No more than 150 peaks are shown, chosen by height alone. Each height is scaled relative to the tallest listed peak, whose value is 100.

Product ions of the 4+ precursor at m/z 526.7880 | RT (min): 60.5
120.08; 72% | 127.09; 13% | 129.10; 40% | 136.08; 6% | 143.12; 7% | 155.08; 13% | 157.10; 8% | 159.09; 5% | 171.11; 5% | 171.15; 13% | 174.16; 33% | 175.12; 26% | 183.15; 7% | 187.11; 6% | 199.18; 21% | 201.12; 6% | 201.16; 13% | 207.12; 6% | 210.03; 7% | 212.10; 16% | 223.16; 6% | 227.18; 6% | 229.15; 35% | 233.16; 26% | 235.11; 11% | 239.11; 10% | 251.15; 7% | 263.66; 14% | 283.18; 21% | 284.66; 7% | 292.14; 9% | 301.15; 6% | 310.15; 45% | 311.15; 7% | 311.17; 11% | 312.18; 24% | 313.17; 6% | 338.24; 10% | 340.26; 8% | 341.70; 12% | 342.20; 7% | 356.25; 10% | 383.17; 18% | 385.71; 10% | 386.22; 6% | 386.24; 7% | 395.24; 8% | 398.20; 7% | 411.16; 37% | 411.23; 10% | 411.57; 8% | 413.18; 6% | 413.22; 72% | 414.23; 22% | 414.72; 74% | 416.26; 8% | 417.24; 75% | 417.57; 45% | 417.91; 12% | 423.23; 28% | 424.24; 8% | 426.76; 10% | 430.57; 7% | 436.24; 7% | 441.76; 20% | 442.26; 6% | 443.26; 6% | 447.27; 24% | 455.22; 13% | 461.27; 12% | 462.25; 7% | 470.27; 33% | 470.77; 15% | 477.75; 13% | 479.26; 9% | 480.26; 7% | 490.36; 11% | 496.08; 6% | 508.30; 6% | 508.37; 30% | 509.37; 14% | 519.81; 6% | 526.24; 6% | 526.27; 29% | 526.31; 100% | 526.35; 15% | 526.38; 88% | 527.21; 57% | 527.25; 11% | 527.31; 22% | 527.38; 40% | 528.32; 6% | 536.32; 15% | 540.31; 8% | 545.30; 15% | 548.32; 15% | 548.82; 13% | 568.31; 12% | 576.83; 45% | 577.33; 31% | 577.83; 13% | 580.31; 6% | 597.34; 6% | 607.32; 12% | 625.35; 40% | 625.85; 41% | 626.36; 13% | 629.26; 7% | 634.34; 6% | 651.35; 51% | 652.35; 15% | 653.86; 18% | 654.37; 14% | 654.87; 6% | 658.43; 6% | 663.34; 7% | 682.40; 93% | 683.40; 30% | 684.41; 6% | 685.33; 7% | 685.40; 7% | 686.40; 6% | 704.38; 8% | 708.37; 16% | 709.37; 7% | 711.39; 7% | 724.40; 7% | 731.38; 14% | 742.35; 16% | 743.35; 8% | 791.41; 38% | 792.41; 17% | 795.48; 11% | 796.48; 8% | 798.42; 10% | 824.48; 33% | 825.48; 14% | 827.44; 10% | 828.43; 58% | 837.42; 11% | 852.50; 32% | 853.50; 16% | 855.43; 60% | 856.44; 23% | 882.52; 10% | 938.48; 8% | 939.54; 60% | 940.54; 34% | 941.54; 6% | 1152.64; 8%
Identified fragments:
* 175.12 = y1 +R
* 312.18 = y2 +H
* 413.22 = y3 +T
* 207.12 = y3^2+
* 263.66 = y4^2+ +L
* 682.40 = y6 +GV
* 341.70 = y6^2+
* 795.48 = y7 +L
* 852.50 = y8 +G
* 426.76 = y8^2+
* 939.54 = y9 +S
* 470.27 = y9^2+
* 519.81 = y10^2+ +V
* 548.32 = y11^2+ +G
* 1152.64 = y12 +G
* 576.83 = y12^2+
* 625.35 = y13^2+ +P
* 417.24 = y13^3+
* 653.86 = y14^2+ +G
* 436.24 = y14^3+
* 310.15 = b3 +ATH
* 423.23 = b4 +I
* 536.32 = b5 +L
* 651.35 = b6 +D
* 798.42 = b7 +F
* 855.43 = b8 +G
* 508.30 = y4-H2O
* 461.27 = y9-H2O^2+
* 568.31 = y12-NH3^2+
* 155.08 = b2-H2O
* 292.14 = b3-H2O
* 837.42 = b8-H2O
* 731.38 = b16-H2O^2+
* 395.24 = a4
* 827.44 = a8
* 129.10 = int(GV-CO)
* 143.12 = int(GL-CO)
* 157.10 = int(GV)
* 171.11 = int(GL)
* 187.11 = int(VS)
* 199.18 = int(IL-CO)
* 212.10 = int(GPG)
* 223.16 = int(HI-CO)
* 227.18 = int(IL)
* 239.11 = int(TH)
* 251.15 = int(HI)
* 301.15 = int(GGVS)
* 311.17 = int(PGGV)
* 342.20 = int(ILD)
* 398.20 = int(PGGVS)
* 455.22 = int(PGGVSG)
* 479.26 = int(HILD)
* 120.08 = imm F
* 311.15 = b3 isotope
* 414.23 = y3 isotope
* 417.57 = y13^3+ isotope
* 417.91 = y13^3+ 2nd isotope
* 424.24 = b4 isotope
* 470.77 = y9^2+ isotope
* 548.82 = y11^2+ isotope
* 577.33 = y12^2+ isotope
* 577.83 = y12^2+ 2nd isotope
* 625.85 = y13^2+ isotope
* 626.36 = y13^2+ 2nd isotope
* 652.35 = b6 isotope
* 654.37 = y14^2+ isotope
* 654.87 = y14^2+ 2nd isotope
* 683.40 = y6 isotope
* 684.41 = y6 2nd isotope
* 796.48 = y7 isotope
* 853.50 = y8 isotope
* 856.44 = b8 isotope
* 940.54 = y9 isotope
* 941.54 = y9 2nd isotope
Proposed peptide: ATHILDFGPGGVSGLGVLTHR
Probability: 99%
Mods: none
Mass error: +0.2 ppm
Intensity explained: 55%
Backbone bonds with an ion: 17 of 20
Precursor neutral mass: 2103.123 Da

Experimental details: Sample source (organism): Candida albicans. Sample details: strain: SC5314; material: biofilm-derived extracellular vesicles; medium: RPMI 1640 with HEPES; time: 48 h biofilm growth. Cleaved with trypsin. Measurements were performed with Q Exactive HF as the instrument.